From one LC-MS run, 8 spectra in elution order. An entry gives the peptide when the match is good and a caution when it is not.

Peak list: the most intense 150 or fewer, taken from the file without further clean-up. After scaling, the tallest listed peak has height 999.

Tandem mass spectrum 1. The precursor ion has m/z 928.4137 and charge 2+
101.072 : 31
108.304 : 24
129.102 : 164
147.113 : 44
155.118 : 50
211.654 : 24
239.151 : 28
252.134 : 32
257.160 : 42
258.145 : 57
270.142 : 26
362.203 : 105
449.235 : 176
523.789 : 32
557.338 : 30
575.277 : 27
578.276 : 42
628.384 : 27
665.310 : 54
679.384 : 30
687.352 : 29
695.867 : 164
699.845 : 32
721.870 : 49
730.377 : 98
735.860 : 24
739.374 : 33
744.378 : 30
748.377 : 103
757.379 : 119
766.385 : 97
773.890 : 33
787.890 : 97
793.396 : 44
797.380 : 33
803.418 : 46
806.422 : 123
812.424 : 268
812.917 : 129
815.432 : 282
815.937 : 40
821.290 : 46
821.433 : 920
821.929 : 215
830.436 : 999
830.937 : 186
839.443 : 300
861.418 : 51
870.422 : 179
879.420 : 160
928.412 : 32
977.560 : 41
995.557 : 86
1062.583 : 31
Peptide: LSSLRAS[Phospho]TS[Phospho]KSESSQK
Certainty: speculative
Other possibilities: LSSLRAS[Phospho]T[Phospho]SKSESSQK - speculative; LSSLRAST[Phospho]S[Phospho]KSESSQK - speculative; LS[Phospho]SLRASTS[Phospho]KSESSQK - speculative
Localization is not certain.
Assigned peaks, assuming the first:
147.11,y1
362.20,y3
449.24,y4
578.28,y5
665.31,y6
793.40,y7
557.34,b5
129.10,y1-H2O
257.16,y2-H2O
258.15,y2-NH3
270.14,b3-H2O
879.42,parent-H3PO4²⁺
928.41,parent²⁺
101.07,immonium Q

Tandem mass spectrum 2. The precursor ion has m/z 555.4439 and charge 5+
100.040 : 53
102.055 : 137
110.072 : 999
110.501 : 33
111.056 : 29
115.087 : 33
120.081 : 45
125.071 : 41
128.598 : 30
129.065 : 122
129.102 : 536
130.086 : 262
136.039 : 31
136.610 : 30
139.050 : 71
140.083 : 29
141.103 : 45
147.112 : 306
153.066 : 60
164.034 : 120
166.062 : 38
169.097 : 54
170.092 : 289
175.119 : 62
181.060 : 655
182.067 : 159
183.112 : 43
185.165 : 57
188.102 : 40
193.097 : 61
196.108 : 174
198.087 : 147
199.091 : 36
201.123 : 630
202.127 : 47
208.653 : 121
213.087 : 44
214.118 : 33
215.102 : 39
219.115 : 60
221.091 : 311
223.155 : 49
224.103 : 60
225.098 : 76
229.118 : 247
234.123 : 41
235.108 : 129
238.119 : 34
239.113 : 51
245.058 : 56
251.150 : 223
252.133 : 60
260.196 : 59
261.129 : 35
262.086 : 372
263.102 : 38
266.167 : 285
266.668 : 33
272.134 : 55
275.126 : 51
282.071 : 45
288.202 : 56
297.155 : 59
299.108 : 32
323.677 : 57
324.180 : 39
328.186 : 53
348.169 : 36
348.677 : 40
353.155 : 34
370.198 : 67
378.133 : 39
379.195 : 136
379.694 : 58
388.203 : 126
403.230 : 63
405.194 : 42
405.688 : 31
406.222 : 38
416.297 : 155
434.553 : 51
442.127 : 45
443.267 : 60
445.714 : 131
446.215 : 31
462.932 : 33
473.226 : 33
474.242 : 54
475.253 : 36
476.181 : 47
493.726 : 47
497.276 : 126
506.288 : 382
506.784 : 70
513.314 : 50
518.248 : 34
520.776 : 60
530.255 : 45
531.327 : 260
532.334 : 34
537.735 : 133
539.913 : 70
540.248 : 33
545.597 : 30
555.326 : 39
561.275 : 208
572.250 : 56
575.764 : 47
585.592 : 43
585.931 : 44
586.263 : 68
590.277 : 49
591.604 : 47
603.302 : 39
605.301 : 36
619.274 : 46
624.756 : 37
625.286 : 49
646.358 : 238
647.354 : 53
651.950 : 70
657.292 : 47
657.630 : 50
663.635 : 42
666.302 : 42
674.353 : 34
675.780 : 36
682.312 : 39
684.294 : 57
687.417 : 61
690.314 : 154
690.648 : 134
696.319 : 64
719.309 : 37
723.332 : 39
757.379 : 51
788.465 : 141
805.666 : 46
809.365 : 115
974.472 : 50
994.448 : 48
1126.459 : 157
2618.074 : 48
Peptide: NM[Oxidation]VDLVNTHHLHSSS[Phospho]DDEDDRLK
Certainty: tentative
Other possibilities: NM[Oxidation]VDLVNTHHLHS[Phospho]SSDDEDDRLK - speculative; NM[Oxidation]VDLVNTHHLHSS[Phospho]SDDEDDRLK - speculative; NM[Oxidation]VDLVNT[Phospho]HHLHSSSDDEDDRLK - speculative
Localization is not certain.
Species: Homo sapiens
Assigned peaks, assuming the first:
147.11,y1
260.20,y2
416.30,y3
208.65,y3²⁺
531.33,y4
266.17,y4²⁺
646.36,y5
323.68,y5²⁺
388.20,y6²⁺
445.71,y7²⁺
262.09,b2
476.18,b4
129.10,y1-H2O
130.09,y1-NH3
513.31,y4-H2O
757.38,y6-H2O
379.20,y6-H2O²⁺
537.74,y9-H3PO4²⁺
994.45,y17-H3PO4²⁺
198.09,b2-CH4SO
245.06,b2-NH3
297.16,b3-CH4SO
328.19,internal VDL
353.16,internal NTH
102.06,immonium E
110.07,immonium H
199.09,b2-CH4SO iso1
266.67,y4²⁺ iso1
324.18,y5²⁺ iso1
379.69,y6-H2O²⁺ iso1
446.22,y7²⁺ iso1
532.33,y4 iso1

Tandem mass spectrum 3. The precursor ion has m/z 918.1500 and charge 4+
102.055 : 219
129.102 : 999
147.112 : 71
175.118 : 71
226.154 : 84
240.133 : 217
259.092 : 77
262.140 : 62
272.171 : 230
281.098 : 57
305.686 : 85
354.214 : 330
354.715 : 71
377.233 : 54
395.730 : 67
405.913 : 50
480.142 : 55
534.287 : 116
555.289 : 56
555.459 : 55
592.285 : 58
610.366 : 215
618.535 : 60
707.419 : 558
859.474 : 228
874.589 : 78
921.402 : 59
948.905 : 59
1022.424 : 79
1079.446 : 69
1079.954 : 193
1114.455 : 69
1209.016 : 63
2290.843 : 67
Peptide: KLNSSSSSSSNSSNEREDFDSTSSSSST[Phospho]PPLQPR
Certainty: speculative
Other possibilities: KLNSSSSSSSNSSNEREDFDSTSSSS[Phospho]STPPLQPR - speculative; KLNSSSSSSSNSSNEREDFDSTSSSSS[Phospho]TPPLQPR - speculative
Localization is not certain.
Assigned peaks, assuming the first:
175.12,y1
272.17,y2
610.37,y5
305.69,y5²⁺
707.42,y6
354.21,y6²⁺
1209.02,y21²⁺
948.91,b18²⁺
1079.95,b20²⁺
395.73,y7-H3PO4²⁺
102.06,immonium E
354.72,y6²⁺ iso1

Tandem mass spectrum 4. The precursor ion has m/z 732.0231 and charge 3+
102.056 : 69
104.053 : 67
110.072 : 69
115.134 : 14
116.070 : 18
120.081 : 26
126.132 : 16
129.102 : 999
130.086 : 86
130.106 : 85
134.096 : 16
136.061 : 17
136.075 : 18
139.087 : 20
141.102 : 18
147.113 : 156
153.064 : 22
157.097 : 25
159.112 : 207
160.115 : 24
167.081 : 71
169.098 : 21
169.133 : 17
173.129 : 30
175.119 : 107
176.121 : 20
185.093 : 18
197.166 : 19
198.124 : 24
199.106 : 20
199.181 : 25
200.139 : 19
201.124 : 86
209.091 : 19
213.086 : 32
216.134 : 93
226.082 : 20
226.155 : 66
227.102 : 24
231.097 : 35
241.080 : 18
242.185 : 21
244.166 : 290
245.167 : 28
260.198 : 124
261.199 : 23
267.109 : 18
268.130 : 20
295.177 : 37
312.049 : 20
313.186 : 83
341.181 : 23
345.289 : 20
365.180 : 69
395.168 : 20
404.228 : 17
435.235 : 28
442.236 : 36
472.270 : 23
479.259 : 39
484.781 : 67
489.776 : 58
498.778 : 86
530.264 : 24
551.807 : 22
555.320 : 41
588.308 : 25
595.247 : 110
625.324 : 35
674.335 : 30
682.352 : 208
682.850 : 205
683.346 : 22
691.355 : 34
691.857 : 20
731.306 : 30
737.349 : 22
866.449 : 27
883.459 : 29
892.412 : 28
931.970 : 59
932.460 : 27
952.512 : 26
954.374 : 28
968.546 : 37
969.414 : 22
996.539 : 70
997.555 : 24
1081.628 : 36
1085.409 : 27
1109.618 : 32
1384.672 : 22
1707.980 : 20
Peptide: SKSERPPTILMTEEPSS[Phospho]PK
Certainty: good
Species: Homo sapiens; Order not shown by the fragments: S1-K2, S3-R5, P6-T8, T12-E14, P15-S17
Assigned peaks:
147.11,y1
244.17,y2
595.25,y5
954.37,y8
1085.41,y9
216.13,b2
588.31,b5
883.46,b8
442.24,b8²⁺
996.54,b9
498.78,b9²⁺
1109.62,b10
555.32,b10²⁺
129.10,y1-H2O
130.09,y1-NH3
226.16,y2-H2O
313.19,y3-H3PO4
157.10,y3-H3PO4²⁺
198.12,b2-H2O
199.11,b2-NH3
866.45,b8-NH3
489.78,b9-H2O²⁺
968.55,a9
1081.63,a10
102.06,immonium E
104.05,immonium M
130.11,y1-H2O iso1
245.17,y2 iso1

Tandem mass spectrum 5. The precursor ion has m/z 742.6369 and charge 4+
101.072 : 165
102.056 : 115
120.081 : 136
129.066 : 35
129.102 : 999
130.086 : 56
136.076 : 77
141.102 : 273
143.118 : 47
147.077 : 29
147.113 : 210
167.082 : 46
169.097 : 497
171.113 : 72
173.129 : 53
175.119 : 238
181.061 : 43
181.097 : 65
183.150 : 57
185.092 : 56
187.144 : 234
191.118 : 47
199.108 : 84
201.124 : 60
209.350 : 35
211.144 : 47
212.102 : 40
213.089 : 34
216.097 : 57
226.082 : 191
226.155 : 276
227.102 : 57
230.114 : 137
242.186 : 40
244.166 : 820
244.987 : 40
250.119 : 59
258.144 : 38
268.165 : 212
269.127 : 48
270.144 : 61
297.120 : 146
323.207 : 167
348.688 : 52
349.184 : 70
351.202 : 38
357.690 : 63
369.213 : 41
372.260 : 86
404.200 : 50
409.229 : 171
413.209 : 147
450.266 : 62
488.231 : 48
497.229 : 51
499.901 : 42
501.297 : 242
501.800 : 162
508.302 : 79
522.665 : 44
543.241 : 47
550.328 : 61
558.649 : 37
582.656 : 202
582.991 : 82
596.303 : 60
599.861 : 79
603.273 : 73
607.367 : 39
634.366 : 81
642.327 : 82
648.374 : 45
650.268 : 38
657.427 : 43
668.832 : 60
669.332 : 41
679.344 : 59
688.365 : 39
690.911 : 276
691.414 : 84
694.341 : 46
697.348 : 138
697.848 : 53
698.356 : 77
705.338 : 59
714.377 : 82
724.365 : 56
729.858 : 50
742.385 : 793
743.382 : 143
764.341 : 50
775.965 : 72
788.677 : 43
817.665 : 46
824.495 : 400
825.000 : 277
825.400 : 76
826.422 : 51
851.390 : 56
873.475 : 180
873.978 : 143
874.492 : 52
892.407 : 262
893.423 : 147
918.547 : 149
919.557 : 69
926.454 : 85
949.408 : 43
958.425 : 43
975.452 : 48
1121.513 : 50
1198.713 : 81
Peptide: [Gln->pyro-Glu]-QNAPPKGTDTQTPAVLS[Phospho]PSKTQATLKPK
Certainty: firm
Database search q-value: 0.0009; Species: Homo sapiens; Order not shown by the fragments: Q1-N2, P4-D9, P13-S17, P18-Q22, A23-L25
Assigned peaks:
147.11,y1
244.17,y2
372.26,y3
657.43,y6
1198.71,y11
599.86,y11²⁺
873.48,y16²⁺
582.66,y16³⁺
226.08,b2
297.12,b3
892.41,b9
497.23,b10²⁺
1121.51,b11
129.10,y1-H2O
130.09,y1-NH3
226.16,y2-H2O
634.37,y12-H3PO4²⁺
690.91,y13-H3PO4²⁺
775.97,y15-H3PO4²⁺
824.50,y16-H3PO4²⁺
975.45,b10-H2O
488.23,b10-H2O²⁺
603.27,b12-NH3²⁺
269.13,a3
268.17,internal PAV
270.14,internal TPA
323.21,internal PPK
369.21,internal TPAV
596.30,internal PPKGTD
101.07,immonium Q
582.99,y16³⁺ iso1
691.41,y13-H3PO4²⁺ iso1
825.00,y16-H3PO4²⁺ iso1
873.98,y16²⁺ iso1

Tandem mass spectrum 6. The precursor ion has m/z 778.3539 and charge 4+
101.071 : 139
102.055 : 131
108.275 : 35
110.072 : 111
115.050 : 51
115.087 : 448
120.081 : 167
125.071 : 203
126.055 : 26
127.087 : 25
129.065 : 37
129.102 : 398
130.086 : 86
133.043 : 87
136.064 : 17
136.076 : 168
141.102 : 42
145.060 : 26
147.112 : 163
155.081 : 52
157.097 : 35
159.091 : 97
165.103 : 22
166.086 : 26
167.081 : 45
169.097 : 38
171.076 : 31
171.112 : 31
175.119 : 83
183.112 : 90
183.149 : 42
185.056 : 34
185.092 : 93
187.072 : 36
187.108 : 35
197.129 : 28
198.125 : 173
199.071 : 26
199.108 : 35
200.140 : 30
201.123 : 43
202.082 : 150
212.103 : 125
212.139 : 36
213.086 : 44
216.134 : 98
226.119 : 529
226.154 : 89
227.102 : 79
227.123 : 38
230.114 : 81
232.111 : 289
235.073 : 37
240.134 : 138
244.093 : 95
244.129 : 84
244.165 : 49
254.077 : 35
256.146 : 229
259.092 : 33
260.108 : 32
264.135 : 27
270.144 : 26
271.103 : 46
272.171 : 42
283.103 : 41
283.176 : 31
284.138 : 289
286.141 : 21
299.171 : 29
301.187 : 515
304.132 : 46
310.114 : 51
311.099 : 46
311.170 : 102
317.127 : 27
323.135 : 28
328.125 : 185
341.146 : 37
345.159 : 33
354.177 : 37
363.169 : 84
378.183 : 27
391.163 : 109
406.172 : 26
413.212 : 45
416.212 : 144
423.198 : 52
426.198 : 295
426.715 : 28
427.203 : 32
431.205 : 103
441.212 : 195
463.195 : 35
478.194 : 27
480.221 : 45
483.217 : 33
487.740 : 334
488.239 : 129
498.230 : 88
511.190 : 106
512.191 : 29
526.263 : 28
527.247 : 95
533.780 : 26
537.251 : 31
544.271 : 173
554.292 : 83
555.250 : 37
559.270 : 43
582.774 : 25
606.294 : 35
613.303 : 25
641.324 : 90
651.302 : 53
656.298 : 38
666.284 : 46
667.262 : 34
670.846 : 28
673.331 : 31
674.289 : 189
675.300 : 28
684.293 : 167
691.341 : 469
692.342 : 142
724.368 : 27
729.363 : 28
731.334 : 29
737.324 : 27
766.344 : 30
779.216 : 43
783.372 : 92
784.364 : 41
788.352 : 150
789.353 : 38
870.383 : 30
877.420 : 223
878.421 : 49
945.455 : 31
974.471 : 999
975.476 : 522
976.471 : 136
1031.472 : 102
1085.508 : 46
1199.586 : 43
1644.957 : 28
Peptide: SNS[Phospho]GLGGEVSGVM[Oxidation]SKPNVDPQPWFQDGPK
Certainty: good
Other possibilities: SNSGLGGEVS[Phospho]GVM[Oxidation]SKPNVDPQPWFQDGPK - speculative; SNSGLGGEVSGVM[Oxidation]S[Phospho]KPNVDPQPWFQDGPK - speculative
Localization is not certain.
Species: Homo sapiens; Order not shown by the fragments: S1-N2, S3-D19, P20-Q21
Assigned peaks, assuming the first:
147.11,y1
244.17,y2
301.19,y3
416.21,y4
544.27,y5
691.34,y6
877.42,y7
974.47,y8
487.74,y8²⁺
1199.59,y10
202.08,b2
129.10,y1-H2O
130.09,y1-NH3
226.15,y2-H2O
283.18,y3-H2O
526.26,y5-H2O
527.25,y5-NH3
673.33,y6-H2O
1085.51,y9-NH3
185.06,b2-NH3
271.10,b3-H3PO4
328.13,b4-H3PO4
441.21,b5-H3PO4
498.23,b6-H3PO4
555.25,b7-H3PO4
684.29,b8-H3PO4
226.12,internal VSG-H2O
244.09,internal GGE
244.13,internal VSG
286.14,internal GEV
304.13,internal GVM[Oxidation]
311.17,internal PNV
341.15,internal DPQ
345.16,internal M[Oxidation]SK-H2O
363.17,internal M[Oxidation]SK
391.16,internal FQD
426.20,internal PNVD
431.21,internal PWF
559.27,internal QPWF
674.29,internal PWFQD
101.07,immonium Q
102.06,immonium E
120.08,immonium F
159.09,immonium W
227.12,internal VSG-H2O iso1
427.20,internal PNVD iso1
488.24,y8²⁺ iso1
692.34,y6 iso1
878.42,y7 iso1
975.48,y8 iso1
976.47,y8 iso2

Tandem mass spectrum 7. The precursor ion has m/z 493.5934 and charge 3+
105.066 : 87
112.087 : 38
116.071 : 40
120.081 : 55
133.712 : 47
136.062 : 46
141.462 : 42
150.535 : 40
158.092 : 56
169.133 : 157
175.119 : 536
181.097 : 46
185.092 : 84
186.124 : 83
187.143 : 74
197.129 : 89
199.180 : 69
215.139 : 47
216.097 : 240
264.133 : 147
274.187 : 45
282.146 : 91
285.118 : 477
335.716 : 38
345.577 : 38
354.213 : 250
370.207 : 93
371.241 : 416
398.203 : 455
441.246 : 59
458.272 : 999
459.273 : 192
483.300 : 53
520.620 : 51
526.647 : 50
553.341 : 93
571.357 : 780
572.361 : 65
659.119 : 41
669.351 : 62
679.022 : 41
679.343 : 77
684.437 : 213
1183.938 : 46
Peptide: SQS[Phospho]LPTTLLSPVR
Certainty: good
Other possibilities: SQSLPT[Phospho]TLLSPVR - speculative
Localization is not certain.
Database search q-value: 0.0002; Species: Homo sapiens; Order not shown by the fragments: S1-Q2, S3-T7
Assigned peaks, assuming the first:
175.12,y1
274.19,y2
371.24,y3
186.12,y3²⁺
458.27,y4
571.36,y5
684.44,y6
216.10,b2
158.09,y1-NH3
354.21,y3-NH3
441.25,y4-NH3
553.34,y5-H2O
285.12,b3-H3PO4
398.20,b4-H3PO4
169.13,internal PV-CO
185.09,internal SP
187.14,internal TL-CO
197.13,internal PV
215.14,internal TL
112.09,immonium R-NH3
459.27,y4 iso1
572.36,y5 iso1

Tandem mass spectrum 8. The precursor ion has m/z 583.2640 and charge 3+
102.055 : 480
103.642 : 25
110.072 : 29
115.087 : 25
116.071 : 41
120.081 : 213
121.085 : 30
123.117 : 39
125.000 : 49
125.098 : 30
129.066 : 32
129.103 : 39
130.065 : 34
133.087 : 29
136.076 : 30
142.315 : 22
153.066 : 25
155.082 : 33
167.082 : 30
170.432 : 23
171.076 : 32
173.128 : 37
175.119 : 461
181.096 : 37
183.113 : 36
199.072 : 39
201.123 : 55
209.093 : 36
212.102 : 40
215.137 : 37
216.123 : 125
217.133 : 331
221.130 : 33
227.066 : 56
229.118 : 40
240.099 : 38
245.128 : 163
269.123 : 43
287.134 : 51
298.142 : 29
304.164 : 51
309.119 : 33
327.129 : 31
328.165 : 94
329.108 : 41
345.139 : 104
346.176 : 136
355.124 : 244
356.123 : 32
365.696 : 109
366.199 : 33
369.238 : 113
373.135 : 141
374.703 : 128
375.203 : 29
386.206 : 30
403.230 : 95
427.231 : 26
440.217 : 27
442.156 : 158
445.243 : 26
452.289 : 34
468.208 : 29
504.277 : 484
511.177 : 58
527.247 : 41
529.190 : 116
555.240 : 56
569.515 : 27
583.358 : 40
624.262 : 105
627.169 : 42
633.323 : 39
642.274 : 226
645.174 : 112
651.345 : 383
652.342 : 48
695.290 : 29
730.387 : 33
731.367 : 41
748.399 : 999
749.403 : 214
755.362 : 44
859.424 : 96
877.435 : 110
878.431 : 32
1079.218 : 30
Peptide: SSS[Phospho]TSDILEPFTVER
Certainty: speculative
Other possibilities: SS[Phospho]STSDILEPFTVER - speculative; S[Phospho]SSTSDILEPFTVER - speculative; SSST[Phospho]SDILEPFTVER - speculative
Localization is not certain.
Species: Homo sapiens
Assigned peaks, assuming the first:
175.12,y1
304.16,y2
403.23,y3
504.28,y4
651.35,y5
748.40,y6
374.70,y6²⁺
877.44,y7
645.17,b6
287.13,y2-NH3
386.21,y3-NH3
730.39,y6-H2O
731.37,y6-NH3
365.70,y6-H2O²⁺
859.42,y7-H2O
345.14,b4-H3PO4
627.17,b6-H2O
173.13,internal TV-CO
183.11,internal TV-H2O
201.12,internal TV
217.13,internal PF-CO
229.12,internal DI
245.13,internal PF
328.17,internal PFT-H2O
346.18,internal PFT
445.24,internal PFTV
102.06,immonium E
120.08,immonium F
121.09,immonium F iso1
366.20,y6-H2O²⁺ iso1
375.20,y6²⁺ iso1
652.34,y5 iso1
749.40,y6 iso1

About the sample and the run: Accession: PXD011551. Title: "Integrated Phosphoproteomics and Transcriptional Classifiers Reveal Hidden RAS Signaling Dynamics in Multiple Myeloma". The sample was prepared from Homo sapiens. Conditions of this sample: health: multiple myeloma; strain: MM.1S; extract: phosphopeptide enrichment (Fe3+-IMAC). Proteins were cut into peptides with trypsin. Peptides were fragmented with HCD and the spectra were recorded on Q Exactive Plus.